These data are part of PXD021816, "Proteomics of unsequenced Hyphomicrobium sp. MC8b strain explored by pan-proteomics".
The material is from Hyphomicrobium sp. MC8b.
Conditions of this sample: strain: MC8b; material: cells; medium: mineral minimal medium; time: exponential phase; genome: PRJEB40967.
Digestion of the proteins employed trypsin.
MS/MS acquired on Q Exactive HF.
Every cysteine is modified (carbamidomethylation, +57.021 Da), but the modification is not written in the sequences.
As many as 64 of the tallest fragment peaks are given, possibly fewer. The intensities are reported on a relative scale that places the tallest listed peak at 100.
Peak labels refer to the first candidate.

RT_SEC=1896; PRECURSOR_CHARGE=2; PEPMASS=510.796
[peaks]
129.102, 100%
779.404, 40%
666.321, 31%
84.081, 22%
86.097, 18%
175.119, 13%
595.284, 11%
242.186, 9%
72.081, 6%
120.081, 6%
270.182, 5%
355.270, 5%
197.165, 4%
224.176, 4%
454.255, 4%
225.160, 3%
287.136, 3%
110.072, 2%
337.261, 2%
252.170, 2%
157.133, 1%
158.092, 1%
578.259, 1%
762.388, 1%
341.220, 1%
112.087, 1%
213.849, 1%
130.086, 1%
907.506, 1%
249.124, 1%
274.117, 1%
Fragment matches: 175.119 is y1, 595.284 is y5, 666.321 is y6, 779.404 is y7, 907.506 is y8, 454.255 is y8^2, 242.186 is b2, 355.270 is b3, 158.092 is y1-NH3, 287.136 is y2-NH3, 578.259 is y5-NH3, 224.176 is b2-H2O, 225.160 is b2-NH3, 337.261 is b3-H2O, 84.081 is imm. K-NH3, 86.097 is imm. L/I, 112.087 is imm. R-NH3, 120.081 is imm. F
Leading candidate: LKLAGSFER (99%)
PTMs: none | Intensity explained: 58% | Stretches of unproven order: G5-E8